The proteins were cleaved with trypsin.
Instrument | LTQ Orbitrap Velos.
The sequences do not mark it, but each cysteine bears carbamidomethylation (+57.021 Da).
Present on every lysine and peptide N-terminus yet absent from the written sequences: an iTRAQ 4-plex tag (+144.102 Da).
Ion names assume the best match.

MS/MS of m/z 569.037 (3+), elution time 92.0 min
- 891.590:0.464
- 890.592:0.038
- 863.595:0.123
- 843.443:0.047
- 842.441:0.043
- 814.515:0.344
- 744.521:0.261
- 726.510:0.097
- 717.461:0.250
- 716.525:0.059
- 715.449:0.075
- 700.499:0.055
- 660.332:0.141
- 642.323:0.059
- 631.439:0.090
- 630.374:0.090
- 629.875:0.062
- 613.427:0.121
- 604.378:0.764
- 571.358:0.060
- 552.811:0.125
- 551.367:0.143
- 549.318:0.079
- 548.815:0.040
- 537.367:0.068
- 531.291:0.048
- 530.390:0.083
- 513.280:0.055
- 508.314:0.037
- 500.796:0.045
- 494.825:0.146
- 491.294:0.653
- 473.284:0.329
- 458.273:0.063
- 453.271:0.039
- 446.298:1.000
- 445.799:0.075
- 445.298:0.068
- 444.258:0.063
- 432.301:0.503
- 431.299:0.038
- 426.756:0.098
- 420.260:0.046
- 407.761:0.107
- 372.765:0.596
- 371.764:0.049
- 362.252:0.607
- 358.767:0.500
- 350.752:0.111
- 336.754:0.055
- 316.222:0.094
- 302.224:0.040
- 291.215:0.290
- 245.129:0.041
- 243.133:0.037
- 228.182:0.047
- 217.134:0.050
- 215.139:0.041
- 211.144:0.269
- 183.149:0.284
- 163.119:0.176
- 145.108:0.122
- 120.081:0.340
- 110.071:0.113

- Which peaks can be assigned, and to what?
  291.215: y1 +K
362.252: y2 +A
491.294: y3 +E
604.378: y4 +I
717.461: y5 +L
814.515: y6 +P
407.761: y6++
530.390: b2 +IK
631.439: b3 +T
316.222: b3++
744.521: b4 +L
372.765: b4++
891.590: b5 +F
446.298: b5++
494.825: b6++ +P
551.367: b7++ +L
473.284: y3-H2O
715.449: y10-H2O++
613.427: b3-H2O
726.510: b4-H2O
716.525: a4
863.595: a5
183.149: internal-PL-CO
211.144: internal-PL
215.139: internal-TL
217.134: internal-FP-CO
243.133: internal-IE
245.129: internal-FP
453.271: internal-PLIE
120.081: immonium F
145.108: tag ion

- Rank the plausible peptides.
  * IKTLFPLIEAK | 99%